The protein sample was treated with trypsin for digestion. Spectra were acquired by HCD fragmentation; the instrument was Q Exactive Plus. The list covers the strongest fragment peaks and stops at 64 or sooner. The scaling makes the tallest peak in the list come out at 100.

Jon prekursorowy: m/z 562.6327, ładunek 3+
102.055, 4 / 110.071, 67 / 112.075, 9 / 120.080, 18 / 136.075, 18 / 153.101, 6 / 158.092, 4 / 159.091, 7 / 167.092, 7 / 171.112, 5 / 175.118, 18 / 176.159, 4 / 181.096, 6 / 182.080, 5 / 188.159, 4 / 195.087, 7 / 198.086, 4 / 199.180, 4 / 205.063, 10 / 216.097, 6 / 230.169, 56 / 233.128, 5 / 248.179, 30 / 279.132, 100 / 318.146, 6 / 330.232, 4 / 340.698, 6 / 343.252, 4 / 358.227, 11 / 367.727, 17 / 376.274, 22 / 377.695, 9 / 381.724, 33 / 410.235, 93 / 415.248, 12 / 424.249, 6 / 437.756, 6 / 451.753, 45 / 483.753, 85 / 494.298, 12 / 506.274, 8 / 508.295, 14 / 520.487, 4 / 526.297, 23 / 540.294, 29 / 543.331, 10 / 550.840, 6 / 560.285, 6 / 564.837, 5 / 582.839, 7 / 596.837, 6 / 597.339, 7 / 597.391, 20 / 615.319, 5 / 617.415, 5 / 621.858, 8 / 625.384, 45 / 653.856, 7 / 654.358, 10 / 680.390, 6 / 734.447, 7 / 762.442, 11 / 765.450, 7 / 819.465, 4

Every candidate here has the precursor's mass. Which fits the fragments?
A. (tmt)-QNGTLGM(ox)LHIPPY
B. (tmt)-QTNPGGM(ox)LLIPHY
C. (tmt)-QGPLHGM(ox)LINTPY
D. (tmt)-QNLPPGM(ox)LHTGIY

The answer is C. Matched b and y ions stand at 3 for A, 2 for B, 13 for C and 2 for D.

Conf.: almost certain, 99%
Annotated peaks: {"y2": 279.132, "b6^2": 410.235, "b7^2": 483.753, "immonium H": 110.071, "intact tag": 230.169, "b4": 625.384, "b5^2": 381.724, "b8^2": 540.294, "a4": 597.391, "immonium Y": 136.075, "b2": 415.248, "b1": 358.227, "b5": 762.442, "internal GM(ox)": 205.063, "b10^2 13C": 654.358, "b10^2": 653.856, "a5": 734.447, "b9^2 13C": 597.339, "internal HG-CO": 167.092, "internal HG": 195.087, "b9^2": 596.837, "internal NT": 216.097, "internal GM(ox)L": 318.146, "y1": 182.080, "a1": 330.232, "internal NT-H2O": 198.086, "b6": 819.465}